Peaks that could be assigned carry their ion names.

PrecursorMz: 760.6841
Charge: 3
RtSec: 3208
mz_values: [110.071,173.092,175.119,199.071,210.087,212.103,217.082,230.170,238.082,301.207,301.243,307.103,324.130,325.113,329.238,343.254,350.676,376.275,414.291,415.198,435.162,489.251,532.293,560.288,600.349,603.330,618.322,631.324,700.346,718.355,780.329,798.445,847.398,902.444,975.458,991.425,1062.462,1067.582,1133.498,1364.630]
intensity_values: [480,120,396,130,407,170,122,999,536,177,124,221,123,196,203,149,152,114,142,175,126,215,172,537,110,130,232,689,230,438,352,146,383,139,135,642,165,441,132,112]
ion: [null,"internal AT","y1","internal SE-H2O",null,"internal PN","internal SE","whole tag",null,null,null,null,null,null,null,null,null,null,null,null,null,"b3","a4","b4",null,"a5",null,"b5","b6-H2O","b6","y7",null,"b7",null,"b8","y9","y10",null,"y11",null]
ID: [TMT6plex]-DSGAASEQATAAPNPC[Carbamidomethyl]SSSSR 0.99
Mods: a TMT 6/10/11-plex tag on the N-terminus and carbamidomethylation on C16
Elemental formula: C86[13C]4H147N28[15N]O38S
Calculated mass: 2279.0287 Da
Explained intensity: 58%
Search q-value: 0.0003
Protein's organism: Homo sapiens

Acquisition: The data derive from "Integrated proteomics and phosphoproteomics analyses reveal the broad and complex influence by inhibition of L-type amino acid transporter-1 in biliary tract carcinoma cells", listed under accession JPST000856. Species of origin: Homo sapiens. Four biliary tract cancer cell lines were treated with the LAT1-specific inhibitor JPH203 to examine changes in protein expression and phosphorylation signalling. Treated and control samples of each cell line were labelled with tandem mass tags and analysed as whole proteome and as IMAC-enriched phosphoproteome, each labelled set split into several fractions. Sample conditions: strain: HuCCT1; material: biliary tract cancer cells; extract: whole proteome. Digestion: trypsin. Instrument: Q Exactive.